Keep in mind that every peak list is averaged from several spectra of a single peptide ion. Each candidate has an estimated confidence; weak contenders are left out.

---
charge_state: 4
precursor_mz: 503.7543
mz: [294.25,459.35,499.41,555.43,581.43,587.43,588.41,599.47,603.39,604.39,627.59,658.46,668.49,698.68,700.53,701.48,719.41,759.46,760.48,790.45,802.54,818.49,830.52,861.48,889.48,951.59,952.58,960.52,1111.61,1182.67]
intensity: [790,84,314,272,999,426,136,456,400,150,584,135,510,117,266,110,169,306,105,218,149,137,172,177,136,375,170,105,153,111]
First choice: RVEITC[+57.0215]AAC[+57.0215]GGHLGHVFK (confidence 99%)
Mods: carbamidomethylation on C6 and carbamidomethylation on C9
Elemental formula: C86H138N28O24S2
Monoisotopic mass: 2010.9880 Da
Matched intensity: 67%
Backbone bonds with an ion: 8 of 17
Identified fragments: 294.25: y2, 499.41: parent-H2O⁴⁺, 581.43: b5-H2O, 587.43: y5, 599.47: b5, 627.59: y12²⁺, 700.53: y6, 701.48: y6 13C, 759.46: b6, 760.48: b6 13C, 802.54: a7, 830.52: b7, 951.59: y9, 952.58: y9 13C, 1111.61: y10, 1182.67: y11

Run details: The analysed material came from Zea mays. The data were collected using HCD fragmentation. Fragment m/z values are accurate only to about 0.5.